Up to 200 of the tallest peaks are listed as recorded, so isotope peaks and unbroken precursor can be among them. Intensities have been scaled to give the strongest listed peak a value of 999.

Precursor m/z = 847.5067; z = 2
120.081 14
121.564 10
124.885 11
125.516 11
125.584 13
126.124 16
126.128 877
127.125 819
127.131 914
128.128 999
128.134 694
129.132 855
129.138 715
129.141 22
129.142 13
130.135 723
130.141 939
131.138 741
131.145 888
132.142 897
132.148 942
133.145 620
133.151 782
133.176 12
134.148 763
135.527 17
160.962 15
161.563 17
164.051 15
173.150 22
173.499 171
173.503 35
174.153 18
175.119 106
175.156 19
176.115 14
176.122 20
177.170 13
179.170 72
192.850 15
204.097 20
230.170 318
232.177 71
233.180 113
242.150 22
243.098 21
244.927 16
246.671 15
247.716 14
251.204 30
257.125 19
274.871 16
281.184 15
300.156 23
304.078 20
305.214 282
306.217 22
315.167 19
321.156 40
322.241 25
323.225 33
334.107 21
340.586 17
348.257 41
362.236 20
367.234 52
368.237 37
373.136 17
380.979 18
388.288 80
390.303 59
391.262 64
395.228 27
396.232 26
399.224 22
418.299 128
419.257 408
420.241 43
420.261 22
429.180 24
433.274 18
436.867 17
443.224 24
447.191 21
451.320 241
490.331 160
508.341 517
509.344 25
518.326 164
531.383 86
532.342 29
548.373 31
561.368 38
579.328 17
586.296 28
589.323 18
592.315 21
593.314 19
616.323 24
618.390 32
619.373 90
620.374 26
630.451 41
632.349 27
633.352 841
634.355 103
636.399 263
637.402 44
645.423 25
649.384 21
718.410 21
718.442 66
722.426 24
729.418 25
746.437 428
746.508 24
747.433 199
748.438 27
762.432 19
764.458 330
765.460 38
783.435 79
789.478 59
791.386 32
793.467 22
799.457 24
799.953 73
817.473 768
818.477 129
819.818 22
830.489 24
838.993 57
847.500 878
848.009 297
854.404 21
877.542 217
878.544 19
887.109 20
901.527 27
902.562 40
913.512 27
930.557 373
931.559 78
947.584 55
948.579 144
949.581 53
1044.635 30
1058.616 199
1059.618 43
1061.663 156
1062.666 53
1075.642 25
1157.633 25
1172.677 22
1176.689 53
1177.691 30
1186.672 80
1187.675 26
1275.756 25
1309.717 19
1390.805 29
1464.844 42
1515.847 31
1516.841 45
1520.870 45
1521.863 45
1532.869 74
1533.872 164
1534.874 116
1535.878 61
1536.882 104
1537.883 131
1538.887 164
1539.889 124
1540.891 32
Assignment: [+304.2071]-NVDLAIQQGK[+304.2071] (very high, 99%)
Modifications: a TMTpro tag on the N-terminus and a TMTpro tag on K10
Chemical formula: C62[13C]14H130N16[15N]4O22
Cleavages seen: 9 of 9
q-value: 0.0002
From protein: DmX-like protein 1 (Dmxl1, A0A8I5ZU67)
Taxon: Rattus norvegicus
Measured neutral mass: 1692.999 Da
Order not shown by the fragments: none
Labelled peaks: 126.124 = reporter | 126.128 = reporter | 127.125 = reporter | 127.131 = reporter | 128.128 = reporter | 128.134 = reporter | 129.132 = reporter | 129.138 = reporter | 129.141 = reporter | 129.142 = reporter | 130.135 = reporter | 130.141 = reporter | 131.138 = reporter | 131.145 = reporter | 132.142 = reporter | 132.148 = reporter | 133.145 = reporter | 133.151 = reporter | 134.148 = reporter | 242.150 = int. IQ | 257.125 = int. QQ | 300.156 = int. DLA | 305.214 = intact tag | 306.217 = intact tag iso1 | 391.262 = a1 | 399.224 = int. VDLA | 419.257 = b1 | 420.261 = b1 iso1 | 451.320 = y1 | 490.331 = a2 | 508.341 = y2 | 509.344 = y2 iso1 | 518.326 = b2 | 616.323 = b3-NH3 | 618.390 = y3-H2O | 619.373 = y3-NH3 | 620.374 = y3-NH3 iso1 | 633.352 = b3 | 634.355 = b3 iso1 | 636.399 = y3 | 637.402 = y3 iso1 | 718.442 = a4 | 746.437 = b4 | 764.458 = y4 | 765.460 = y4 iso1 | 789.478 = a5 | 799.457 = b5-H2O | 817.473 = b5 | 818.477 = b5 iso1 | 838.993 = prec-NH3²⁺ | 877.542 = y5 | 878.544 = y5 iso1 | 902.562 = a6 | 930.557 = b6 | 931.559 = b6 iso1 | 948.579 = y6 | 949.581 = y6 iso1 | 1044.635 = y7-NH3 | 1058.616 = b7 | 1059.618 = b7 iso1 | 1061.663 = y7 | 1062.666 = y7 iso1 | 1176.689 = y8 | 1177.691 = y8 iso1 | 1186.672 = b8 | 1187.675 = b8 iso1 | 1275.756 = y9

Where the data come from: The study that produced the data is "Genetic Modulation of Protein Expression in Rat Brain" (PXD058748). The sample was sourced from Rattus norvegicus. Proteins were digested with trypsin. Instrument = Orbitrap Fusion; fragmentation = HCD.